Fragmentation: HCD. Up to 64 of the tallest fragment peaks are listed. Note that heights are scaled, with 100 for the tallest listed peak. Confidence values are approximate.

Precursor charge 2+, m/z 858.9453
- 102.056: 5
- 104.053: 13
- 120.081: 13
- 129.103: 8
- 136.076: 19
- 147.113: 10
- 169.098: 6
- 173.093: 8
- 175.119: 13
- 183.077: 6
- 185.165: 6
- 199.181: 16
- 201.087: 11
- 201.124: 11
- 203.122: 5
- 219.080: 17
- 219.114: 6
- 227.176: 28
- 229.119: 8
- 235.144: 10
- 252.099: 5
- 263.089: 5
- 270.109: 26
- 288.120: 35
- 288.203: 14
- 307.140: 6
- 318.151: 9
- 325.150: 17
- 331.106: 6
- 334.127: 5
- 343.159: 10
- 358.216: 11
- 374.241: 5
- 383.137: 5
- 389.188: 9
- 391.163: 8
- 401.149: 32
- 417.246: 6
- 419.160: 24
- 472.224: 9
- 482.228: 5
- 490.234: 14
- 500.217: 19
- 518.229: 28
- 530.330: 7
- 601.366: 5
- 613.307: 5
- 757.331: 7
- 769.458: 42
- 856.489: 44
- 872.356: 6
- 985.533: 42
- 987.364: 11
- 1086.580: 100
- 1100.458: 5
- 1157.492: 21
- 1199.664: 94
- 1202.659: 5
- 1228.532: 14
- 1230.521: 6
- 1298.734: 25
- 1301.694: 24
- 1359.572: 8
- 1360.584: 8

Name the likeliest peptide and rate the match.
1) EASMVITESPAALQ[Deamidated]LR (prob. 0.99)

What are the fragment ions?
a1 (102.056); imm(M) (104.053); int. PA (169.098); a2 (173.093); y1 (175.119); b2-H2O (183.077); b2 (201.087); int. SM (219.080); b3-H2O (270.109); b3 (288.120); y2 (288.203); int. SMV (318.151); int. ASMV (389.188); a4 (391.163); b4-H2O (401.149); y3 (417.246); b4 (419.160); a5 (490.234); b5-H2O (500.217); b5 (518.229); y4 (530.330); y5 (601.366); b6-H2O (613.307); y7 (769.458); y8 (856.489); y9 (985.533); y10 (1086.580); y11 (1199.664); y12 (1298.734)

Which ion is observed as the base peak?
At m/z 1086.580 the ion is y10, which denotes the last 10 residues (TESPAALQLR), charge 1+.